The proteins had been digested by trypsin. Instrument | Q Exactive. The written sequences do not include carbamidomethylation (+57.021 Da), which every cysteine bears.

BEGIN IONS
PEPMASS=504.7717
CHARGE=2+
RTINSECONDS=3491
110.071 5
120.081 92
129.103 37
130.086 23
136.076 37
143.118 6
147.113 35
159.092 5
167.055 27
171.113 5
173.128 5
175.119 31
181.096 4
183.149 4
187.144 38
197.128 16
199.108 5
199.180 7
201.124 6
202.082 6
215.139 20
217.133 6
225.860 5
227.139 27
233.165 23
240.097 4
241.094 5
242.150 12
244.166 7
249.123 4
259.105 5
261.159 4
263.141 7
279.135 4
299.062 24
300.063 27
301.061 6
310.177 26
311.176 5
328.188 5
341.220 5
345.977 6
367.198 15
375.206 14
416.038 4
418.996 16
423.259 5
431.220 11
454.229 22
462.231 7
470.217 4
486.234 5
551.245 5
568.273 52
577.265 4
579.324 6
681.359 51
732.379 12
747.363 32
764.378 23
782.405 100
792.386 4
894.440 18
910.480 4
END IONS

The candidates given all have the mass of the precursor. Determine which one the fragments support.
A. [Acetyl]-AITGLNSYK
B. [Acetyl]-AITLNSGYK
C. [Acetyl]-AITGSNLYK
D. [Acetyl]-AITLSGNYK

Which one? B, [Acetyl]-AITLNSGYK. Matched b and y ions stand at 6 for A, 9 for B, 7 for C and 7 for D.

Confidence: very high
Interpreted peaks: 147.113 is y(1) | 310.177 is y(2) | 367.198 is y(3) | 454.229 is y(4) | 568.273 is y(5) | 681.359 is y(6) | 782.405 is y(7) | 227.139 is b(2) | 328.188 is b(3) | 129.103 is y(1)-H2O | 130.086 is y(1)-NH3 | 551.245 is y(5)-NH3 | 423.259 is b(4)-H2O | 241.094 is internal-NSG-H2O | 259.105 is internal-NSG | 136.076 is imm. Y